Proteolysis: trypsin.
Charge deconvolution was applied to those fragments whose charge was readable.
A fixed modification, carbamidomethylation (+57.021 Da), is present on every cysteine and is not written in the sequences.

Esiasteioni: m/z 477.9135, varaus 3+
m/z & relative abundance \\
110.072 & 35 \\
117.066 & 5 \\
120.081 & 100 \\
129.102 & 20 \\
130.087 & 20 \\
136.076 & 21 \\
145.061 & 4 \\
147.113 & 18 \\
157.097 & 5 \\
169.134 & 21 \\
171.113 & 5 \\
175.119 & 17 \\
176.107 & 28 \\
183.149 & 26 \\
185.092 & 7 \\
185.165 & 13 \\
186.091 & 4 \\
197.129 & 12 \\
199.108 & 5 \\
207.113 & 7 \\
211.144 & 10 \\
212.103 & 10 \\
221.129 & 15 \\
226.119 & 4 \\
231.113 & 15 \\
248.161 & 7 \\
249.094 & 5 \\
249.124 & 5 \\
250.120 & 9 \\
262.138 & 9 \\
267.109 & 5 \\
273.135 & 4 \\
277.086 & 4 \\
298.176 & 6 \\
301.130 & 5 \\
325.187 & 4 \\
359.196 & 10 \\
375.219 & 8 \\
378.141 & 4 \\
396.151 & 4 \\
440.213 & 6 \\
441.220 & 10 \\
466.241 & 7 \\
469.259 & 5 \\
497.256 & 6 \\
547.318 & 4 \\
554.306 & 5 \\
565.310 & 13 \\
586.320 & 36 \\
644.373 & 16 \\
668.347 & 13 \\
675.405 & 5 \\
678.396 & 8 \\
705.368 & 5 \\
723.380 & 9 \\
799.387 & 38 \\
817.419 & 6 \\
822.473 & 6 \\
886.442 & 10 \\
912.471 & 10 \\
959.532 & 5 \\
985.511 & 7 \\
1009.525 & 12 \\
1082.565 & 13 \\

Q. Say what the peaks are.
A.
ion	m/z
y1 +K	147.113
y2 +D	262.138
y5 +PNI	586.320
y6 +H	723.380
y7 +Y	886.442
y8 +V	985.511
y9 +P	1082.565
b2 +FT	249.124
y1-H2O	129.102
y1-NH3	130.087
y6-H2O	705.368
b2-H2O	231.113
a2	221.129
PV-CO internal	169.134
TP-CO internal	171.113
PV internal	197.129
TP internal	199.108
PN internal	212.103
YH-CO internal	273.135
TPV internal	298.176
YH internal	301.130
PNI internal	325.187
PNID internal	440.213
imm(H)	110.072
imm(F)	120.081
imm(Y)	136.076

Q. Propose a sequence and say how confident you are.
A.
- FTTPVYHPNIDK, 99%

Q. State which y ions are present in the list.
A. y1, y2, y5, y6, y7, y8 and y9.

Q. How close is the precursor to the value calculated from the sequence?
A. The error is -0.5 ppm relative to the theoretical m/z of 477.9137.

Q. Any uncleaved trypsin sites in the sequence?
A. Zero missed sites.